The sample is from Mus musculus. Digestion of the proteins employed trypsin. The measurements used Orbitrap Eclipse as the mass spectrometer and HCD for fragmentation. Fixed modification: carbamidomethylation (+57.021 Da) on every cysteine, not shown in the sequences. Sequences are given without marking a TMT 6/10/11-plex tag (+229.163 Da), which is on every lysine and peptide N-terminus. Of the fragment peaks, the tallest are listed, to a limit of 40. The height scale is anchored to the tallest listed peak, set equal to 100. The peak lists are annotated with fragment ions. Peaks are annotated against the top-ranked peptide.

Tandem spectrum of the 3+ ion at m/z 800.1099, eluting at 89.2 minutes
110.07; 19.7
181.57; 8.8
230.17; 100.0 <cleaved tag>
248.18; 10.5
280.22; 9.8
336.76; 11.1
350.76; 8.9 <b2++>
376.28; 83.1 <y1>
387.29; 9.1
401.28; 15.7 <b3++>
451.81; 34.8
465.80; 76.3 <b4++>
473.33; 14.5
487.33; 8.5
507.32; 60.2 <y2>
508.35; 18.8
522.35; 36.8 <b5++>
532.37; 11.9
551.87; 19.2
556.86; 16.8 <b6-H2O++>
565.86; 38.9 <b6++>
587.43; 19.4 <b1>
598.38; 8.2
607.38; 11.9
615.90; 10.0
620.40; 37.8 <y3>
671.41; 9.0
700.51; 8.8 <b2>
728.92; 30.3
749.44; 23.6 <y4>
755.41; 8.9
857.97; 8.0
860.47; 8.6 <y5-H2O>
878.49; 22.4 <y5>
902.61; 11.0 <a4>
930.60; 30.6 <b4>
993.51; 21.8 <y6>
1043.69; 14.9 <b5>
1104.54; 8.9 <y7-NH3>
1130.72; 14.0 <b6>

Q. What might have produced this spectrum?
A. KLTELSM(ox)QDEELMK
Posterior probability: 0.99
Other contenders: nothing close

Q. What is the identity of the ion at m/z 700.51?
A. The peak at m/z 700.51 is assigned to b2, which represents the first 2 residues (KL), charge 1+.

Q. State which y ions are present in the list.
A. y1, y2, y3, y4, y5 and y6.

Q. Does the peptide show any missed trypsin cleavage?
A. 1 altogether: after K1.